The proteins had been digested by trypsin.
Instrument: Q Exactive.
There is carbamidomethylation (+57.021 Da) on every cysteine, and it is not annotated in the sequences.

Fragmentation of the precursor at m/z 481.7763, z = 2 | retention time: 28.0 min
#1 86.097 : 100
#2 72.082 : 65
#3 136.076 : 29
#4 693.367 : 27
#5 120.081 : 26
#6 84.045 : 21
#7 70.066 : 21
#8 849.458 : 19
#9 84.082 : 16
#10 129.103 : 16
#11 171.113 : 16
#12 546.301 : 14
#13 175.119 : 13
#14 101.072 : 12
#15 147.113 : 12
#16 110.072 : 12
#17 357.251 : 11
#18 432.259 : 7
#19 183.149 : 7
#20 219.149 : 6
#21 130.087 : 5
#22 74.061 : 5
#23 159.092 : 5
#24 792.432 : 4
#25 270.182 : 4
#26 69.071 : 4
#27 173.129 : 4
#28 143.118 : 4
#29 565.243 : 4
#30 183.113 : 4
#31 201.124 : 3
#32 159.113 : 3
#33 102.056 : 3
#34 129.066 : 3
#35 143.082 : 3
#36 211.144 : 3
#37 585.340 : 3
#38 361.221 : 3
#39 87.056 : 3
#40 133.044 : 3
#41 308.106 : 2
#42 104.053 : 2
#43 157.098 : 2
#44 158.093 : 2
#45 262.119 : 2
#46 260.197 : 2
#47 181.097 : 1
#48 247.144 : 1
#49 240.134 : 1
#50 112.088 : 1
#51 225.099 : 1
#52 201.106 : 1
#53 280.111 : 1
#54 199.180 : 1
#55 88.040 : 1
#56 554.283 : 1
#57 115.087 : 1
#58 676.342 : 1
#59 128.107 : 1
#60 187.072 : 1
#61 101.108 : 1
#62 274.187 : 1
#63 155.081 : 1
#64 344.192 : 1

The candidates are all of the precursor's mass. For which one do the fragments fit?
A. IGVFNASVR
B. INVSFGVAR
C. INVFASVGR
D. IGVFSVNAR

Option A.

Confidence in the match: very high, 99%
Matched peaks:
86.097 → imm L/I
72.082 → imm V
693.367 → y_6
120.081 → imm F
849.458 → y_8
129.103 → int(GV-CO)
171.113 → b_2
546.301 → y_5
175.119 → y_1
432.259 → y_4
219.149 → int(VF-CO)
792.432 → y_7
270.182 → b_3
143.118 → a_2
361.221 → y_3
87.056 → imm N
157.098 → int(GV)
158.093 → y_1-NH3
262.119 → int(FN)
247.144 → int(VF)
112.088 → imm R-NH3
676.342 → y_6-NH3
274.187 → y_2
344.192 → y_3-NH3